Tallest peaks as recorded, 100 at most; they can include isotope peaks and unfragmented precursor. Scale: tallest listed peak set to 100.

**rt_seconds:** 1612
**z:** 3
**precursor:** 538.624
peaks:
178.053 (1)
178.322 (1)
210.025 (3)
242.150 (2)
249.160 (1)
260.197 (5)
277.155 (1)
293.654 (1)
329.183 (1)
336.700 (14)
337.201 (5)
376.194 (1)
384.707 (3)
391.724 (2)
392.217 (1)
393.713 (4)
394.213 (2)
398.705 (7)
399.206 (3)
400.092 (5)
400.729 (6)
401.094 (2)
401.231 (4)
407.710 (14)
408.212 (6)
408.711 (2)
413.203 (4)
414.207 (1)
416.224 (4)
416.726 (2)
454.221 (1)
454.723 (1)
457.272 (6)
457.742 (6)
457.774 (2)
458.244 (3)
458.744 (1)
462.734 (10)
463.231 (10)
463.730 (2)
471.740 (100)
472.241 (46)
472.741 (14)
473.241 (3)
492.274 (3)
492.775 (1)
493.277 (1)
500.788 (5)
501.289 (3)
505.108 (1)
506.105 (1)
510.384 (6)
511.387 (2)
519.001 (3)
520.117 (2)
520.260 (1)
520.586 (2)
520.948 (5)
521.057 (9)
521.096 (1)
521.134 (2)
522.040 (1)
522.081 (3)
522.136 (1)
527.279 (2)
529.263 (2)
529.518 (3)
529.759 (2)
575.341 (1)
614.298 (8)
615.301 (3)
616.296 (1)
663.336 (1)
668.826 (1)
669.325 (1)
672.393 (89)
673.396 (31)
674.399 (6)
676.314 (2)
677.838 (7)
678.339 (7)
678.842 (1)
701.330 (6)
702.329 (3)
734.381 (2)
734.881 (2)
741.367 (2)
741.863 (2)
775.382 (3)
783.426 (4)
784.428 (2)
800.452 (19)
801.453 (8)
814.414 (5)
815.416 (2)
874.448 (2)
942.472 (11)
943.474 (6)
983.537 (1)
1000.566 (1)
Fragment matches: 242.15: LQ internal, 260.20: y2, 329.18: SLQ internal, 336.70: y6++, 337.20: y6++ M+1, 391.72: y7-H2O++, 392.22: y7-NH3++, 398.71: b7-H2O++, 399.21: b7-H2O++ M+1, 400.73: y7++, 401.23: y7++ M+1, 407.71: b7++, 408.21: b7++ M+1, 408.71: b7++ M+2, 413.20: EPVS internal, 414.21: EPVS internal M+1, 457.27: y8++, 457.77: y8++ M+1, 462.73: b8-H2O++, 463.23: b8-NH3++, 463.73: b8-NH3++ M+1, 471.74: b8++, 472.24: b8++ M+1, 472.74: b8++ M+2, 473.24: b8++ M+3, 492.27: y9-NH3++, 492.78: y9-NH3++ M+1, 493.28: y9-NH3++ M+2, 500.79: y9++, 501.29: y9++ M+1, 575.34: y5, 614.30: b5, 615.30: b5 M+1, 668.83: b12-H2O++, 669.33: b12-NH3++, 672.39: y6, 673.40: y6 M+1, 674.40: y6 M+2, 677.84: b12++, 678.34: b12++ M+1, 678.84: b12++ M+2, 701.33: b6, 702.33: b6 M+1, 734.38: b13++, 734.88: b13++ M+1, 783.43: y7-NH3, 784.43: y7-NH3 M+1, 800.45: y7, 801.45: y7 M+1, 814.41: b7, 815.42: b7 M+1, 942.47: b8, 943.47: b8 M+1, 983.54: y9-NH3, 1000.57: y9
Sequences that fit:
- C[+57.0215]KEPVSLQPSLDIK - very strong
Mods: carbamidomethylation on C1; Chemical formula: C70H120N18O23S; Calculated monoisotopic mass: 1612.8494 Da; Share of listed intensity explained: 83%; Bond coverage: 7 of 13; Protein match: Oxygen-dependent choline dehydrogenase (betA, P60336); Observed mass: 1612.850 Da; Order not fixed by the main ion series: C1-V5, S10-D12

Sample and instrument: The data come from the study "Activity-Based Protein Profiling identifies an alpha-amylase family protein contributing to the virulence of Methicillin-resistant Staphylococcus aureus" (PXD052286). The sample is from Staphylococcus aureus. Sample details: strain: USA300 JE2; material: cells; medium: tryptic soy agar with 100 mM MgCl2; time: 24 h growth; extract: streptavidin enrichment of probe-labelled proteins. The peptides come from proteins digested with trypsin. Acquisition: CID on LTQ Orbitrap.